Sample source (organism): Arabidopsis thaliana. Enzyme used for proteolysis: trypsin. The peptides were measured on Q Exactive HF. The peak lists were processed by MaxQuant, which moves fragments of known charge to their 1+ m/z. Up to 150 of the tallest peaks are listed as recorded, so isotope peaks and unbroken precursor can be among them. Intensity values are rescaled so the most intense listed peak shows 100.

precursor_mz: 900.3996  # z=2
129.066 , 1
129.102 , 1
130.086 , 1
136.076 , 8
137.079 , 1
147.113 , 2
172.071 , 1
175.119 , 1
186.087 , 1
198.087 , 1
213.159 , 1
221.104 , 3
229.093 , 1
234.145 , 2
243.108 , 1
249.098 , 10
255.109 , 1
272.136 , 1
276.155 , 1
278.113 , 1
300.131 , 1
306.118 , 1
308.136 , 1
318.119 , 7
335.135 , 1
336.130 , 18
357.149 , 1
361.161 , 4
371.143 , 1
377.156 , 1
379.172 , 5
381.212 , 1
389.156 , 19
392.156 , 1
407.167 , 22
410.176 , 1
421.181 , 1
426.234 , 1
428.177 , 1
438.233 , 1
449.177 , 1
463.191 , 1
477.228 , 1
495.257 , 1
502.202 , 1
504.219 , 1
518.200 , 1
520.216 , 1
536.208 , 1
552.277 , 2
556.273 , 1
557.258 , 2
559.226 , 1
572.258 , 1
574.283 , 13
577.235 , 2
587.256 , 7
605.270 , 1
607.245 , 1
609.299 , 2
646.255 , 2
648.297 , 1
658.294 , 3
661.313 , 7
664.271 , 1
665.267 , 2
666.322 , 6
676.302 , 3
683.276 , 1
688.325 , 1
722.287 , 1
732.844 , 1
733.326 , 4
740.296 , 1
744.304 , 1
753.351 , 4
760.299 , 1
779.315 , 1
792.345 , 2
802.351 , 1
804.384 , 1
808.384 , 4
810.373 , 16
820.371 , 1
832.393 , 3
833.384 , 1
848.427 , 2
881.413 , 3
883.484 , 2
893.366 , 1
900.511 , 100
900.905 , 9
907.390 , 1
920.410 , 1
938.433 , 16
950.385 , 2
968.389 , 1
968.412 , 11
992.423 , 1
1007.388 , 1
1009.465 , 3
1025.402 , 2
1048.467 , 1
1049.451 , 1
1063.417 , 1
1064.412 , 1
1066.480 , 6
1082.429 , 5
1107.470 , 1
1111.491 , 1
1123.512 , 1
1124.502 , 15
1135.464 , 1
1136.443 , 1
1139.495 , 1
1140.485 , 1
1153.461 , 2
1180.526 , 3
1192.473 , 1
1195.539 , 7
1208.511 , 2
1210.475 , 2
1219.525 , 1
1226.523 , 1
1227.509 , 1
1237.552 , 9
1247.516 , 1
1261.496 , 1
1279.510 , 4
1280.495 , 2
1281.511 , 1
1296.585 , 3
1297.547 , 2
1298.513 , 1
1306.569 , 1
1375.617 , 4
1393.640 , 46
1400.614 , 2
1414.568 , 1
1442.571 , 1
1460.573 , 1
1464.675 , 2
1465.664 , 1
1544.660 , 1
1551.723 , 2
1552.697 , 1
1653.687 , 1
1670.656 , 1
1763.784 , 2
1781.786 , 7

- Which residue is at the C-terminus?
  Lysine, K.

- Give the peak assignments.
  y1 (147.11) | y2 (276.16) | y4 (477.23) | y5 (574.28) | y6 (661.31) | y7 (808.38) | y8 (968.41) | y10 (1124.50) | y11 (1195.54) | y12 (1296.59) | y13 (1393.64) | y14 (1464.68) | y14^2 (732.84) | b2 (249.10) | b3 (336.13) | b4 (407.17) | b5 (504.22) | b6 (605.27) | b7 (676.30) | b8 (733.33) | b9 (832.39) | b10 (992.42) | b11 (1139.50) | b12 (1226.52) | b16 (1653.69) | y1-H2O (129.10) | y1-NH3 (130.09) | y5-H2O (556.27) | y5-NH3 (557.26) | y10-NH3 (1107.47) | y13-H2O (1375.62) | b3-H2O (318.12) | b4-H2O (389.16) | b6-H2O (587.26) | b7-H2O (658.29) | b12-H2O (1208.51) | a2 (221.10) | a3 (308.14) | a4 (379.17) | a11 (1111.49) | int AG (129.07) | int PTAGV (426.23) | int PSNE (428.18)

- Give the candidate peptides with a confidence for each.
  1. (-17.03)-QHSAPTAGVC(+57.02)FSPSNEK | confident

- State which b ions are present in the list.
  b2, b3, b4, b5, b6, b7, b8, b9, b10, b11, b12 and b16.